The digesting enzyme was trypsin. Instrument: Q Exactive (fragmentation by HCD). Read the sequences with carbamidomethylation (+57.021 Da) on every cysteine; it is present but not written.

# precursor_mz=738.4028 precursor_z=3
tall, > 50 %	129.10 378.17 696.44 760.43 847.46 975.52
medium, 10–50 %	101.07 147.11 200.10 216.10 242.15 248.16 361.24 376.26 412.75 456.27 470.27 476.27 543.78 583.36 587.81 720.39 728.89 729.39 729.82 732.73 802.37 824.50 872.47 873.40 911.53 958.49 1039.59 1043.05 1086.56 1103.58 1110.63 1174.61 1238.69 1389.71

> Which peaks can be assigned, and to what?
147.11 -> y1+ | 376.26 -> y3+ | 760.43 -> y7+ | 847.46 -> y8+ | 975.52 -> y9+ | 1103.58 -> y10+ | 1174.61 -> y11+ | 587.81 -> y11++ | 1389.71 -> y13+ | 872.47 -> y16++ | 1043.05 -> y20++ | 470.27 -> b5+ | 583.36 -> b6+ | 696.44 -> b7+ | 824.50 -> b8+ | 412.75 -> b8++ | 911.53 -> b9+ | 456.27 -> b9++ | 1039.59 -> b10+ | 1110.63 -> b11+ | 1238.69 -> b12+ | 129.10 -> y1-H2O+ | 958.49 -> y9-NH3+ | 1086.56 -> y10-NH3+ | 543.78 -> y10-NH3++ | 732.73 -> parent-NH3+++ | 200.10 -> AQ internal | 216.10 -> QS internal | 242.15 -> QL internal | 101.07 -> immonium Q

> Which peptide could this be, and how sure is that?
KAAAQLLQSQAQQSGAQQTKK (confidence 0.99)

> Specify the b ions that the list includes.
b5, b6, b7, b8, b9, b10, b11 and b12.

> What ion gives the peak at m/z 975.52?
m/z 975.52 represents y9+, namely the last 9 residues (QSGAQQTKK), charge 1+.